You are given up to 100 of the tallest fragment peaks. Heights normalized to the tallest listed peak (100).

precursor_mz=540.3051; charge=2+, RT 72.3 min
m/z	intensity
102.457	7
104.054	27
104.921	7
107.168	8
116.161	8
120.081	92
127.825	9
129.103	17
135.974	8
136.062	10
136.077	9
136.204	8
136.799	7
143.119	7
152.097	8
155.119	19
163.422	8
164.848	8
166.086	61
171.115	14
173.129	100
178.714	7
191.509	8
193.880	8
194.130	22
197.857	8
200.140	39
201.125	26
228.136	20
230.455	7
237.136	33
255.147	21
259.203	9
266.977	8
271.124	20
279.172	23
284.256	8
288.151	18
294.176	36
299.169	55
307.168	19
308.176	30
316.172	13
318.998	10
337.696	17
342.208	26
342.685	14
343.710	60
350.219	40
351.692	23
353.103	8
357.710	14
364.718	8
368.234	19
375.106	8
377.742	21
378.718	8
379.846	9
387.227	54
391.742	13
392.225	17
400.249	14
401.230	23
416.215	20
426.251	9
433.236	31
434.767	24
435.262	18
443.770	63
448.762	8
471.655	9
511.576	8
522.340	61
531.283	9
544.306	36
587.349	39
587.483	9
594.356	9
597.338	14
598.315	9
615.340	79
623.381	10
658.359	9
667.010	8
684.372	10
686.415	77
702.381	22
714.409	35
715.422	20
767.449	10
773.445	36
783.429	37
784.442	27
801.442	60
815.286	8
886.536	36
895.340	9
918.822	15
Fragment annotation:
166.09  y(1)
279.17  y(2)
288.15  b(2)
416.22  b(3)
544.31  b(4)
615.34  b(5)
308.18  b(5)++
714.41  b(6)
357.71  b(6)++
801.44  b(7)
401.23  b(7)++
271.12  b(2)-NH3
597.34  b(5)-H2O
598.32  b(5)-NH3
299.17  b(5)-H2O++
783.43  b(7)-H2O
392.23  b(7)-H2O++
448.76  b(8)-H2O++
587.35  a(5)
686.42  a(6)
773.45  a(7)
104.05  imm M
120.08  imm F
Interpretation: MRQKAVSLF
Confidence: 99%
Mass error: -0.1 ppm; Bond coverage: 7 of 8; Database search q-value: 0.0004; Source protein: Interferon alpha-inducible protein 6 (IFI6, P09912); Species: Homo sapiens; Neutral mass: 1078.596 Da

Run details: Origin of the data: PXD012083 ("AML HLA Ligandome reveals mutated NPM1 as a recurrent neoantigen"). organism=Homo sapiens. Sample details: material: peripheral blood mononuclear cells; clinical group: acute myeloid leukemia; extract: HLA-bound peptides (immunoprecipitation). These peptides were analyzed without prior protease digestion. Peptide fragmentation: HCD.